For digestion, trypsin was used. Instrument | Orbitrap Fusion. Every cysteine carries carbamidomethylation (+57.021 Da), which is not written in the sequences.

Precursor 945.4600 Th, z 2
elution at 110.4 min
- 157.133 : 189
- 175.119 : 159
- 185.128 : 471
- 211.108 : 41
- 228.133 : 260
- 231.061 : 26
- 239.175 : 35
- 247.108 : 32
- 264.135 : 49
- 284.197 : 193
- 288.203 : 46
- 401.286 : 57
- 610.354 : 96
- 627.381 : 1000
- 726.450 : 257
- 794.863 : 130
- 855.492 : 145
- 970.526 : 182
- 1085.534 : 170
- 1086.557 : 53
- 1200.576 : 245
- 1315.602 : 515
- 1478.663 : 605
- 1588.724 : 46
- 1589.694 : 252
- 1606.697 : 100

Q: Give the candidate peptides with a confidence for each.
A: ALVQYDDDDEVPELLR (99%)

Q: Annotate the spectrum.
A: 627.381 y5, 1478.663 y12, 1315.602 y11, 185.128 b2, 228.133 int VQ, 726.450 y6, 1589.694 y13-NH3, 1200.576 y10, 284.197 b3, 157.133 a2, 970.526 y8, 175.119 y1, 855.492 y7, 794.863 y13-H2O²⁺, 610.354 y5-NH3, 401.286 y3, 288.203 y2, 1588.724 y13-H2O, 231.061 int DD

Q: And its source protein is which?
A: FAD-binding domain-containing protein (CHLRE_02g096250v5, A0A2K3E1Z1), residues 211 to 226.